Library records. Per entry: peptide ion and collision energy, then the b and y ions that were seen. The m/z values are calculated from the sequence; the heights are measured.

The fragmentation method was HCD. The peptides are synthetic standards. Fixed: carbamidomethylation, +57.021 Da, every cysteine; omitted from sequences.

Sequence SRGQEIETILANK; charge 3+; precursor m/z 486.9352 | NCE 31
147.11 73 y1+
215.11 11 b4++
223.14 5 y4++
261.16 194 y2+
279.64 83 b5++
279.68 13 y5++
301.16 12 b3+
330.21 12 y6++
332.19 272 y3+
336.18 26 b6++
400.70 16 b7++
429.22 185 b4+
445.28 467 y4+
451.22 27 b8++
558.26 999 b5+
558.36 161 y5+
599.82 4 b11++
608.33 9 y11++
659.41 299 y6+
671.35 246 b6+
686.38 14 y12++
788.45 266 y7+
800.39 143 b7+
901.44 74 b8+
1014.52 27 b9+

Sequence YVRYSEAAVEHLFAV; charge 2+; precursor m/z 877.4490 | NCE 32
189.12 21 y2+
419.24 21 b3+
470.73 33 b8++
584.79 31 b10++
586.33 43 y5+
653.31 999 b11++
709.86 405 b12++
783.39 210 b13++
798.38 42 b6+
818.91 127 b14++
869.42 34 b7+
940.45 121 b8+
1039.52 148 b9+
1168.56 699 b10+
1305.62 58 b11+

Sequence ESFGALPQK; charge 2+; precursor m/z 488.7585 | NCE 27
147.11 119 y1+
217.08 130 b2+
243.16 4 y4++
275.17 47 y2+
278.68 2 y5++
307.19 7 y6++
364.15 7 b3+
372.22 999 y3+
380.72 329 y7++
421.17 6 b4+
424.24 17 y8++
485.31 448 y4+
492.21 16 b5+
556.35 189 y5+
605.29 11 b6+
613.37 683 y6+
702.35 1 b7+
760.44 221 y7+
847.47 34 y8+

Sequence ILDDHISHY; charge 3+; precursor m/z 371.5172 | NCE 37
182.08 486 y1+
227.18 40 b2+
319.14 999 y2+
328.66 443 y5++
386.17 145 y6++
406.17 912 y3+
443.69 135 y7++
457.23 56 b4+
519.26 391 y4+
594.29 185 b5+
656.32 144 y5+
771.34 77 y6+
886.37 102 y7+